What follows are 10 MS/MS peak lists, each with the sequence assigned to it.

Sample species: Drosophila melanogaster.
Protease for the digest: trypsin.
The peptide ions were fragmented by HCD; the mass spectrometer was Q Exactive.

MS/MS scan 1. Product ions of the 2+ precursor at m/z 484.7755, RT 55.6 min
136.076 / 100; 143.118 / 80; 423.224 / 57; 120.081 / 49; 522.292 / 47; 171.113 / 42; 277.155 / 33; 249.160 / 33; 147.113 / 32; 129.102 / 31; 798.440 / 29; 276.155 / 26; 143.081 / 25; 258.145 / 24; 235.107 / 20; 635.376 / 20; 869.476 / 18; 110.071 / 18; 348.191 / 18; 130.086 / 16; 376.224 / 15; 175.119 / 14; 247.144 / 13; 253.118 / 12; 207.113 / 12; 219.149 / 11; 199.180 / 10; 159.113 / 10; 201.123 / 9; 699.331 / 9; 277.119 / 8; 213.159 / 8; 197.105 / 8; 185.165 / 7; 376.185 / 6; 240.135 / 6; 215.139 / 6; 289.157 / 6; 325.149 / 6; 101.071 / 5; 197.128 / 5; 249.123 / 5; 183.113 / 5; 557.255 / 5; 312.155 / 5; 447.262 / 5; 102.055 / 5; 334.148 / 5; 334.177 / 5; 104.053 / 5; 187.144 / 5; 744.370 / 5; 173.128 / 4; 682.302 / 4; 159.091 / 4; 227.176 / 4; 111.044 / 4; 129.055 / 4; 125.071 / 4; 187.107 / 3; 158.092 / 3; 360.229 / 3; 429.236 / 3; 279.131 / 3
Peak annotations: 147.113: y1 +K, 276.155: y2 +E, 423.224: y3 +F, 522.292: y4 +V, 635.376: y5 +I, 798.440: y6 +Y, 869.476: y7 +A, 171.113: b2 +VA, 334.177: b3 +Y, 447.262: b4 +I, 129.102: y1-H2O, 130.086: y1-NH3, 258.145: y2-H2O, 143.118: a2, 185.165: internal IV-CO, 207.113: internal AY-CO, 213.159: internal IV, 219.149: internal VF-CO, 235.107: internal AY, 247.144: internal VF, 249.123: internal FE-CO, 249.160: internal YI-CO, 277.119: internal FE, 277.155: internal YI, 348.191: internal AYI, 360.229: internal IVF, 376.185: internal VFE, 376.224: internal YIV, 102.055: immonium E, 120.081: immonium F, 136.076: immonium Y
Suggested sequence: VAYIVFEK - 0.99
Bonds covered: 7 of 7 | Protein match: LD29822p (Rrp7, Q9VMJ1) | Precursor neutral mass: 967.536 Da

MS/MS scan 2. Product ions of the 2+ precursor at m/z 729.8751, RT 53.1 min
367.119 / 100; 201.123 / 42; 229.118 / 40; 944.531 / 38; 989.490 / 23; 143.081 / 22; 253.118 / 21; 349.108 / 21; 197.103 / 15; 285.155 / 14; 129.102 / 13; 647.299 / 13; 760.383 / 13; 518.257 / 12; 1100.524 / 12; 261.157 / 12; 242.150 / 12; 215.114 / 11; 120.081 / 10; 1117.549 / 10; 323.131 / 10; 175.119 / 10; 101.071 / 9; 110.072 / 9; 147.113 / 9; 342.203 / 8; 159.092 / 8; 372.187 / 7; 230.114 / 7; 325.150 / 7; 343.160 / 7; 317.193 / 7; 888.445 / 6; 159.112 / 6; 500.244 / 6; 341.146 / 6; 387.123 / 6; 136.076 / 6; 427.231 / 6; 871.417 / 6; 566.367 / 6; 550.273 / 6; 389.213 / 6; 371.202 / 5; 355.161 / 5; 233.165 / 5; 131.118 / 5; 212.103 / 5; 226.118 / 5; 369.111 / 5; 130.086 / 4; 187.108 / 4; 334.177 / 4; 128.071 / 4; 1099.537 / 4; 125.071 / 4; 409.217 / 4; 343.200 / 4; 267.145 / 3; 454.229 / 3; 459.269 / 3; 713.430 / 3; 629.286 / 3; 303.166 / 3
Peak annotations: 147.113: y1 +K, 261.157: y2 +N, 389.213: y3 +Q, 518.257: y4 +E, 647.299: y5 +E, 760.383: y6 +L, 888.445: y7 +Q, 989.490: y8 +T, 1117.549: y9 +Q, 229.118: b2 +DL, 342.203: b3 +I, 129.102: y1-H2O, 130.086: y1-NH3, 371.202: y3-H2O, 372.187: y3-NH3, 500.244: y4-H2O, 629.286: y5-H2O, 871.417: y7-NH3, 1099.537: y9-H2O, 1100.524: y9-NH3, 550.273: y9-H2O(2+), 201.123: a2, 343.200: internal IQT, 101.071: immonium Q
Suggested sequence: DLIQTQLEEQNK - 0.99
Bonds covered: 10 of 11 | Protein match: Survival of motor neuron-related-splicing factor 30 (Spf30, Q95RI7) | Precursor neutral mass: 1457.736 Da

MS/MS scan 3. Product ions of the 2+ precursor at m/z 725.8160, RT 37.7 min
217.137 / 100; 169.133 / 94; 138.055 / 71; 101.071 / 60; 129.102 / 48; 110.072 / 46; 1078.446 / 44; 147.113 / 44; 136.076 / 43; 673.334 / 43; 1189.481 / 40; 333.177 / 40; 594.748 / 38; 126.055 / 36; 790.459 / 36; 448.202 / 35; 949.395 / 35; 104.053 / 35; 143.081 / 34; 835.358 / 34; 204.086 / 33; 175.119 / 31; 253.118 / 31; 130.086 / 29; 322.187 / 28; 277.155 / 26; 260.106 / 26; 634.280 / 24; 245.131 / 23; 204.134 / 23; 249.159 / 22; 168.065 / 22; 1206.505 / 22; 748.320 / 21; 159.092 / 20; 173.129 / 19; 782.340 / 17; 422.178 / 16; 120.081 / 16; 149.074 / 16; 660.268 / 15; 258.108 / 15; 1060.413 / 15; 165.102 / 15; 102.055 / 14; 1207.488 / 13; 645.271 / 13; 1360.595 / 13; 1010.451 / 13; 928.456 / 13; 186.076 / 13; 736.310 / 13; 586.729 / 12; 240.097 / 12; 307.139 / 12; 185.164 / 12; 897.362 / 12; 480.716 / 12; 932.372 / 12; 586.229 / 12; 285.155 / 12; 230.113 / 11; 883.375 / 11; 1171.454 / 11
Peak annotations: 147.113: y1 +K, 333.177: y3 +GE, 448.202: y4 +D, 634.280: y5 +W, 748.320: y6 +N, 835.358: y7 +S, 949.395: y8 +N, 1078.446: y9 +E, 1206.505: y10 +Q, 245.131: b2 +IM, 129.102: y1-H2O, 130.086: y1-NH3, 932.372: y8-NH3, 1060.413: y9-H2O, 1189.481: y10-NH3, 594.748: y10-H2O(2+), 660.268: y11-H2O(2+), 217.137: a2, 101.071: immonium Q, 102.055: immonium E, 104.053: immonium M, 159.092: immonium W
Suggested sequence: IMQENSNWDGEK - 0.99
Bonds covered: 9 of 11 | Protein match: Pre-mRNA-processing-splicing factor 8 (Prp8, A1Z8U0) | Precursor neutral mass: 1449.617 Da

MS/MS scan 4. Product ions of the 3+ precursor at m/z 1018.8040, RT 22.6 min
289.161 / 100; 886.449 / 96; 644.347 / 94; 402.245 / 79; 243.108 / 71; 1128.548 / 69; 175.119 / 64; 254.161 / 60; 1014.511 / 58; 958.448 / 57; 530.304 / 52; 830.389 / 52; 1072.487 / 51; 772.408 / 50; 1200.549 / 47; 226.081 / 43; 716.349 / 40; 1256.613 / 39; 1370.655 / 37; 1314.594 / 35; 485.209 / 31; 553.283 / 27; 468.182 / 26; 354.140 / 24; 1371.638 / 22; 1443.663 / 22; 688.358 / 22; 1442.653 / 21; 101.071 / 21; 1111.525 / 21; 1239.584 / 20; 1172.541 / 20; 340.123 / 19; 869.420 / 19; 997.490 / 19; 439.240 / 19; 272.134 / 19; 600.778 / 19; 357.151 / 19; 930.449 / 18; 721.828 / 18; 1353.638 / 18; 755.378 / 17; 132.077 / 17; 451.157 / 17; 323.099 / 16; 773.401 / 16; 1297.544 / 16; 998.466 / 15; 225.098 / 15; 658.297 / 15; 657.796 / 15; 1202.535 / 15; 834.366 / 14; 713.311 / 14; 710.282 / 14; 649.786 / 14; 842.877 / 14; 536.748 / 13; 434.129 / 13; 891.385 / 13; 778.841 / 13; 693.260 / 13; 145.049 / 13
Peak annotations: 175.119: y1 +R, 289.161: y2 +N, 402.245: y3 +L, 530.304: y4 +Q, 644.347: y5 +N, 772.408: y6 +Q, 886.449: y7 +N, 1014.511: y8 +Q, 1128.548: y9 +N, 1256.613: y10 +Q, 1370.655: y11 +N, 254.161: b2 +RP, 439.240: b4 +GQ, 553.283: b5 +N, 716.349: b6 +Y, 830.389: b7 +N, 958.448: b8 +Q, 1072.487: b9 +N, 536.748: b9(2+), 1200.549: b10 +Q, 600.778: b10(2+), 1314.594: b11 +N, 657.796: b11(2+), 1442.653: b12 +Q, 721.828: b12(2+), 842.877: b14(2+) +NQ, 272.134: y2-NH3, 755.378: y6-NH3, 869.420: y7-NH3, 1111.525: y9-NH3, 1239.584: y10-NH3, 713.311: b12-NH3(2+), 834.366: b14-NH3(2+), 891.385: b15-NH3(2+), 930.449: a8, 243.108: internal QN, 357.151: internal NQN, 485.209: internal NQNQ, 101.071: immonium Q, 658.297: b11(2+)+i, 1443.663: b12+i
Suggested sequence: RPGQNYNQNQNQNQNQNQNQNQLNR - 0.99
Bonds covered: 21 of 24 | Protein match: peptidylprolyl isomerase (Moca-cyp, Q8IGV4) | Precursor neutral mass: 3053.390 Da

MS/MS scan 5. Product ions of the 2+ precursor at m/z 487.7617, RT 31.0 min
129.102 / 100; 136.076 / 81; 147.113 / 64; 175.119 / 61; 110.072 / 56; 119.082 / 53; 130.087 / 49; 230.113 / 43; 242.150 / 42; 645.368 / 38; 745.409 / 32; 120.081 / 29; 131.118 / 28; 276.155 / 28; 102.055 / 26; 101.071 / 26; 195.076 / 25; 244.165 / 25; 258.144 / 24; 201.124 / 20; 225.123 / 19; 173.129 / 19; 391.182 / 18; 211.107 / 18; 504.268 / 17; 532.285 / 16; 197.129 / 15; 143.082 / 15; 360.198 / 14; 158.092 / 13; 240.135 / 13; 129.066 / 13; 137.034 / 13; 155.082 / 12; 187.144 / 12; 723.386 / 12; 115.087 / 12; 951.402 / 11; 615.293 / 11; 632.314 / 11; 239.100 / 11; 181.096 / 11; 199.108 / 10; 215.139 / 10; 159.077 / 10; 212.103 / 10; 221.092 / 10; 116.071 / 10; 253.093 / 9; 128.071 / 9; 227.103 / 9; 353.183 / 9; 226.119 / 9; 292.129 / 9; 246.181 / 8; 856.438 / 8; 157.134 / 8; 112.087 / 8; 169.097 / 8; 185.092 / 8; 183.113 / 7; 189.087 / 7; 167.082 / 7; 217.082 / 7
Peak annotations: 147.113: y1 +K, 276.155: y2 +E, 391.182: y3 +D, 504.268: y4 +L, 745.409: y6 +LQ, 230.113: b2 +TQ, 129.102: y1-H2O, 130.087: y1-NH3, 258.144: y2-H2O, 615.293: y5-NH3, 856.438: y7-NH3, 212.103: b2-H2O, 101.071: immonium Q, 102.055: immonium E
Suggested sequence: TQLQLDEK - 0.99
Bonds covered: 5 of 7 | Protein match: Citrate transport protein (sea, Q7KSQ0) | Precursor neutral mass: 973.509 Da

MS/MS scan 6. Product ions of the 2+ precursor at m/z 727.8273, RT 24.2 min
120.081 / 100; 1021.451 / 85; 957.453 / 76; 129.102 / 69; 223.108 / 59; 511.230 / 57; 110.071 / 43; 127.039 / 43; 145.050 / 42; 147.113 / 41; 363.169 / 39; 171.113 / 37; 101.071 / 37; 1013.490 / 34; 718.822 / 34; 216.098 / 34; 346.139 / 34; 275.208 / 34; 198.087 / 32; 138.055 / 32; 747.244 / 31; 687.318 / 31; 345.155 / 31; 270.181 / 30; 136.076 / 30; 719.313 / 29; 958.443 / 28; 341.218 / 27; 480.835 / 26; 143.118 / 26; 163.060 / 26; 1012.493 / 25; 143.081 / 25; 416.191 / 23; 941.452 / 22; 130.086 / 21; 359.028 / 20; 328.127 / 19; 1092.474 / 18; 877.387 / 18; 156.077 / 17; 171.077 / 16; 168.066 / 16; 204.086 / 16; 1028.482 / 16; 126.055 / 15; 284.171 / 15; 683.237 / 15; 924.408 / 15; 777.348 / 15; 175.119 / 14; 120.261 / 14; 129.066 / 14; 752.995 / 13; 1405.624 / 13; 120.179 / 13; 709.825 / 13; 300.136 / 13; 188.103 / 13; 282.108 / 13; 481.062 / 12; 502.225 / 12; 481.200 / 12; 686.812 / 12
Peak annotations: 147.113: y1 +K, 275.208: y2 +K, 924.408: y7, 1021.451: y8 +P, 511.230: y8(2+), 216.098: b2 +QS, 363.169: b3 +F, 129.102: y1-H2O, 130.086: y1-NH3, 957.453: y8-CH4SO, 502.225: y8-H2O(2+), 198.087: b2-H2O, 345.155: b3-H2O, 346.139: b3-NH3, 416.191: b4-H2O, 101.071: a1, 188.103: a2, 718.822: parent-H2O(2+), 719.313: parent-NH3(2+), 120.081: immonium F
Suggested sequence: QSFAPM[+15.9949]EEEDKK - 0.99
Bonds covered: 6 of 11 | Protein match: LD11307p (Dmel\CG8545, A1Z909) | Precursor neutral mass: 1453.640 Da

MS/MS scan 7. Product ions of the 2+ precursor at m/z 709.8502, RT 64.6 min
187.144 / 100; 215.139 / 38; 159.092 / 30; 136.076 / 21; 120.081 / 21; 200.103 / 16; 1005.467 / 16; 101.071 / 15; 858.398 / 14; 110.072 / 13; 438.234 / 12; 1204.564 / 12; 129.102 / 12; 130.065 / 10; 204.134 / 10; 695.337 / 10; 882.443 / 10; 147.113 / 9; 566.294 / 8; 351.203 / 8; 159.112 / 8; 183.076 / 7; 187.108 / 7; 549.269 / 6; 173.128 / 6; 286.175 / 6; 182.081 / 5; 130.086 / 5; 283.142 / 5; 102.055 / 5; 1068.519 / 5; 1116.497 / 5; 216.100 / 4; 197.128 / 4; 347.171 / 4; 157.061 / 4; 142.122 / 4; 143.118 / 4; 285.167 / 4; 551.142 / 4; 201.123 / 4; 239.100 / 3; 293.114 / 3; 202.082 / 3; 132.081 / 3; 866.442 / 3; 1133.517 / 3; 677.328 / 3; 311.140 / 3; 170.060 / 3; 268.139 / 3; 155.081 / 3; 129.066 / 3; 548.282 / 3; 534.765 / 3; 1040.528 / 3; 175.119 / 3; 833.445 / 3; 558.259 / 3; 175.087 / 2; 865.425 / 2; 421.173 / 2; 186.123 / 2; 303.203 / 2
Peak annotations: 147.113: y1 +K, 204.134: y2 +G, 351.203: y3 +F, 438.234: y4 +S, 566.294: y5 +Q, 695.337: y6 +E, 858.398: y7 +Y, 1005.467: y8 +F, 1133.517: y9 +Q, 1204.564: y10 +A, 215.139: b2 +TI, 286.175: b3 +A, 129.102: y1-H2O, 130.086: y1-NH3, 186.123: y2-H2O, 187.108: y2-NH3, 548.282: y5-H2O, 549.269: y5-NH3, 677.328: y6-H2O, 1116.497: y9-NH3, 558.259: y9-H2O(2+), 197.128: b2-H2O, 187.144: a2, 200.103: internal AQ, 216.100: internal QS, 283.142: internal FY-CO, 293.114: internal YE, 311.140: internal FY, 347.171: internal AQF, 421.173: internal YEQ, 101.071: immonium Q, 102.055: immonium E, 120.081: immonium F, 136.076: immonium Y
Suggested sequence: TIAQFYEQSFGK - 0.99
Bonds covered: 10 of 11 | Protein match: Annexin B9 (AnxB9, P22464) | Precursor neutral mass: 1417.686 Da

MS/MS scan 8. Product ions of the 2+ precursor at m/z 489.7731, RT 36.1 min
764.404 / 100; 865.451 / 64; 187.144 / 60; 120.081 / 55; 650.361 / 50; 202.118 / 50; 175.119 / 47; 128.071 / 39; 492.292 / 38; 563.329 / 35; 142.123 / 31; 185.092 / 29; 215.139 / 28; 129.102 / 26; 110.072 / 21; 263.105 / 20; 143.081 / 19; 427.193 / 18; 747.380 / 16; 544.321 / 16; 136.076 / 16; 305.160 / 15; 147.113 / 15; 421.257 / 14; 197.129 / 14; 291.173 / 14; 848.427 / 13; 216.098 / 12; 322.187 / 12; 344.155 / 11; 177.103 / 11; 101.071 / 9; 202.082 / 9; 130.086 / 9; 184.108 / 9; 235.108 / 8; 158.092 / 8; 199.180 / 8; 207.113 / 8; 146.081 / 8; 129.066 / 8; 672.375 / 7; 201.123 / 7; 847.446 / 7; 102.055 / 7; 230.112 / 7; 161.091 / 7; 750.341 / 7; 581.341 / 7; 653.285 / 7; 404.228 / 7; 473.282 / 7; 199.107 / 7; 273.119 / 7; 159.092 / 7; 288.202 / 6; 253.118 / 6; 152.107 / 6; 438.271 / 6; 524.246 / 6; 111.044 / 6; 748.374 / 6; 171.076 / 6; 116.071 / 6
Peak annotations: 175.119: y1 +R, 322.187: y2 +F, 421.257: y3 +V, 492.292: y4 +A, 563.329: y5 +A, 650.361: y6 +S, 764.404: y7 +N, 865.451: y8 +T, 215.139: b2 +IT, 158.092: y1-NH3, 305.160: y2-NH3, 404.228: y3-NH3, 747.380: y7-NH3, 847.446: y8-H2O, 848.427: y8-NH3, 197.129: b2-H2O, 187.144: a2, 143.081: internal AA, 202.082: internal NS, 216.098: internal TN, 230.112: internal SAA, 273.119: internal NSA, 344.155: internal NSAA, 120.081: immonium F
Suggested sequence: ITNSAAVFR - 0.99
Bonds covered: 8 of 8 | Protein match: LD40504p (PQBP1, Q9VBY6) | Precursor neutral mass: 977.532 Da

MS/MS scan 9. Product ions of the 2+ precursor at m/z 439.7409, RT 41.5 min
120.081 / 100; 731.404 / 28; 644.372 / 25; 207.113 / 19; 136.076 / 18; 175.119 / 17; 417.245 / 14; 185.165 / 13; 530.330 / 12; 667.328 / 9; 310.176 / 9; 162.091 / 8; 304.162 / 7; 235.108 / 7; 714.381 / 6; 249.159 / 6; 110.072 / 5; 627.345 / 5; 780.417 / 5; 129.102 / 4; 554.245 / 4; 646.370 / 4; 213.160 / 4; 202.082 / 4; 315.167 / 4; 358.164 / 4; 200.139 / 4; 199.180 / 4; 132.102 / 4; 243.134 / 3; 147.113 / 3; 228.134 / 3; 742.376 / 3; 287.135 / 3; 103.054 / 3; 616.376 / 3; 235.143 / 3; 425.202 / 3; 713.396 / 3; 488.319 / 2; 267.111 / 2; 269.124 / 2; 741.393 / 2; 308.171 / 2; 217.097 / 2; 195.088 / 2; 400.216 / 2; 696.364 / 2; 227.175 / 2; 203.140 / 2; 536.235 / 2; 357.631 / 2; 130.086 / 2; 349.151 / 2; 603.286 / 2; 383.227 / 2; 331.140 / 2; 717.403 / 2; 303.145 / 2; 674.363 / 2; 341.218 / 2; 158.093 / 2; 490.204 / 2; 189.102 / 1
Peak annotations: 175.119: y1 +R, 304.162: y2 +E, 417.245: y3 +I, 530.330: y4 +L, 644.372: y5 +N, 731.404: y6 +S, 235.108: b2 +FS, 349.151: b3 +N, 158.093: y1-NH3, 287.135: y2-NH3, 400.216: y3-NH3, 627.345: y5-NH3, 713.396: y6-H2O, 714.381: y6-NH3, 217.097: b2-H2O, 331.140: b3-H2O, 207.113: a2, 199.180: internal LI-CO, 200.139: internal NL-CO, 202.082: internal SN, 227.175: internal LI, 228.134: internal NL, 243.134: internal IE, 315.167: internal SNL, 341.218: internal NLI, 120.081: immonium F
Suggested sequence: FSNLIER - 0.99
Bonds covered: 6 of 6 | Protein match: Protein panoramix (Panx, Q9W2H9) | Precursor neutral mass: 877.467 Da

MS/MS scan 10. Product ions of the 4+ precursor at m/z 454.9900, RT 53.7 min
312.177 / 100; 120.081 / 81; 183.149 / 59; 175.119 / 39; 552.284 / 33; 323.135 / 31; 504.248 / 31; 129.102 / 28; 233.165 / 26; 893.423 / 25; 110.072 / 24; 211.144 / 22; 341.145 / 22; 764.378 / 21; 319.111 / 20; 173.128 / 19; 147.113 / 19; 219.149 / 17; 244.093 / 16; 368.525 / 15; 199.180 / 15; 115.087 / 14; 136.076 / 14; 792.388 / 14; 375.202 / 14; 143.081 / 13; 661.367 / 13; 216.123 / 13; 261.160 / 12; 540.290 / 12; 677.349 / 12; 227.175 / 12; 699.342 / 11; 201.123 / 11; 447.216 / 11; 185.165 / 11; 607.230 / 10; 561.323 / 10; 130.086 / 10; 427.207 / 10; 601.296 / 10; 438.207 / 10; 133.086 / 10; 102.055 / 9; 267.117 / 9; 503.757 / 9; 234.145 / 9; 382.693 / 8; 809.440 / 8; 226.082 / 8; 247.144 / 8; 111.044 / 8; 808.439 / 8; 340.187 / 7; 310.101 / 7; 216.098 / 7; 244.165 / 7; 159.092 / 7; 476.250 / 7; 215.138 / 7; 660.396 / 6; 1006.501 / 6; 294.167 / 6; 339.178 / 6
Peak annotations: 175.119: y1 +R, 312.177: y2 +H, 427.207: y3 +D, 540.290: y4 +L, 677.349: y5 +H, 339.178: y5(2+), 764.378: y6 +S, 382.693: y6(2+), 893.423: y7 +E, 447.216: y7(2+), 1006.501: y8 +I, 503.757: y8(2+), 552.284: y9(2+) +P, 368.525: y9(3+), 261.160: b2 +FI, 375.202: b3 +N, 504.248: b4 +E, 601.296: b5 +P, 294.167: y2-H2O, 438.207: y7-H2O(2+), 233.165: a2, 476.250: a4, 183.149: internal PL-CO, 211.144: internal PL, 216.098: internal NE-CO, 226.082: internal NE-H2O, 244.093: internal NE, 323.135: internal NEP-H2O, 340.187: internal EPL, 341.145: internal NEP, 102.055: immonium E, 110.072: immonium H, 120.081: immonium F
Suggested sequence: FINEPLPIESHLDHR - 0.99
Bonds covered: 13 of 14 | Protein match: U5 small nuclear ribonucleoprotein 200 kDa helicase (Brr2, Q9VUV9) | Precursor neutral mass: 1815.931 Da